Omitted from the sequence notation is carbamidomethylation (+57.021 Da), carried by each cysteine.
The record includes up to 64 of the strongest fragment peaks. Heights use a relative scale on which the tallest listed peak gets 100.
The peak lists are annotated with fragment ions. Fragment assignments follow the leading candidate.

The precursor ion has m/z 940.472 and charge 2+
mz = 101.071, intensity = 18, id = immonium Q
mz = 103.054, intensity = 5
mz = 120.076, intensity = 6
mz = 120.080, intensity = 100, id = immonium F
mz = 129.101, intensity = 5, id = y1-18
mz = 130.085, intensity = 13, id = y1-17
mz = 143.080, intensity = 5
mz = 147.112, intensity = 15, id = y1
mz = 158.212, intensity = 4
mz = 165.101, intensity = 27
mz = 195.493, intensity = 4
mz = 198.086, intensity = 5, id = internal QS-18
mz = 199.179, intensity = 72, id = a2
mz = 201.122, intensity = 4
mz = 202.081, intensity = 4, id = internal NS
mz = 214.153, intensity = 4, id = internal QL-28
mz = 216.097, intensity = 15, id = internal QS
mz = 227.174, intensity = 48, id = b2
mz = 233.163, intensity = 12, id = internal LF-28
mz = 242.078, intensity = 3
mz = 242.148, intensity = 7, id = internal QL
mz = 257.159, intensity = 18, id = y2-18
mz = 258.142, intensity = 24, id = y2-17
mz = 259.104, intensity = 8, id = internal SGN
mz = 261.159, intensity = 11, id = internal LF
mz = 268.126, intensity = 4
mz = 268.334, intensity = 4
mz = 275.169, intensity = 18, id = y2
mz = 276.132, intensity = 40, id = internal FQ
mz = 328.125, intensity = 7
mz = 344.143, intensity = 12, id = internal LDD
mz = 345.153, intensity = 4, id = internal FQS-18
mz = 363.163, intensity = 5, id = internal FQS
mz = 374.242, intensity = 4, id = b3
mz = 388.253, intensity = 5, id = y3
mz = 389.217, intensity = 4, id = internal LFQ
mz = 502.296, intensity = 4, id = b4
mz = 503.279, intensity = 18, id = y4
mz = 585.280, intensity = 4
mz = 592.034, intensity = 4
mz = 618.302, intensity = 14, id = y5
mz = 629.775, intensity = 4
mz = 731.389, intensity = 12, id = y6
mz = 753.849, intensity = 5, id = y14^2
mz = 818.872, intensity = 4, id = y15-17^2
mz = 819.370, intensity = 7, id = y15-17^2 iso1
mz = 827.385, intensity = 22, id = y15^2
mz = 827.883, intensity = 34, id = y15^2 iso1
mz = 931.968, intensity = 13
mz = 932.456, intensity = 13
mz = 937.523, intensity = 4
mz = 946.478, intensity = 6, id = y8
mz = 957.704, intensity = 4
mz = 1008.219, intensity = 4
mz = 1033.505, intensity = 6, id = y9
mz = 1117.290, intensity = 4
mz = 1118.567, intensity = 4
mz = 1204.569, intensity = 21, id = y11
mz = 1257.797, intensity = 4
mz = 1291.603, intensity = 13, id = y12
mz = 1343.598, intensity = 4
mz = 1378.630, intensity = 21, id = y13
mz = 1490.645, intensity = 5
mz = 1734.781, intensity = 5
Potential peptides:
- ILFQSSGNSSQLDDIQK [almost certain, 99%]
Calculated monoisotopic mass: 1878.9323 Da; Share of listed intensity explained: 82%; Bonds covered: 13 of 16; From protein: Peroxisomal membrane protein PEX14 (Bma-prx-14, A0A0K0JIB2); Neutral mass: 1878.929 Da; Residues whose order the peaks leave open: G7-N8, S10-Q11

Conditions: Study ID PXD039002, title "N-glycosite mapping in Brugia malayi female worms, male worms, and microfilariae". Source organism: Brugia malayi. Experimental condition: material: whole worms; time: adult female; treatment: PNGase F deglycosylation in 18O water; extract: total tryptic peptides (no enrichment). Proteins were cut into peptides with trypsin. Fragmentation: HCD; instrument: Q Exactive.